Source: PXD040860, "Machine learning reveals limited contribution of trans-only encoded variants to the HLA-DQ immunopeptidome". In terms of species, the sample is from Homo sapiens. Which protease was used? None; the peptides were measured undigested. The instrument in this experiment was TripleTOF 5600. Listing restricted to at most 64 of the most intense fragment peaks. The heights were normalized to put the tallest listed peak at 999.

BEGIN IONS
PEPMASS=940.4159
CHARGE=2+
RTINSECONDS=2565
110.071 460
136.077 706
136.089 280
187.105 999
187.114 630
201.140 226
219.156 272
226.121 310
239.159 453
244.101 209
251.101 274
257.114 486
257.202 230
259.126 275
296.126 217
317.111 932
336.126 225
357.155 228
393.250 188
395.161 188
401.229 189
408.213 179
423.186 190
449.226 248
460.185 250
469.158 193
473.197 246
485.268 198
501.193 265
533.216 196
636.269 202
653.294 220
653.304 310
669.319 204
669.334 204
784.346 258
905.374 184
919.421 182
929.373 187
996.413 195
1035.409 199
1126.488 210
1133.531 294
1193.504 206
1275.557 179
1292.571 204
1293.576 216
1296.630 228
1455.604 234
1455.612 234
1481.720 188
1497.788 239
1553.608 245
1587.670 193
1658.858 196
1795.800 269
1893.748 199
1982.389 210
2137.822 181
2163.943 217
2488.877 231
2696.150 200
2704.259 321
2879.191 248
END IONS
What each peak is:
110.071  H immonium
136.077  Y immonium
187.105  y2
449.226  b4
653.304  b6
784.346  b7
929.373  b8-H2O
1133.531  b9
Best match: DPVHGFMYWTDWGTPA, probability 0.90
Error: +7.3 ppm
Protein: Low-density lipoprotein receptor (LDLR, P01130)
Protein positions: 525-540
Species: Homo sapiens
Neutral mass: 1878.817 Da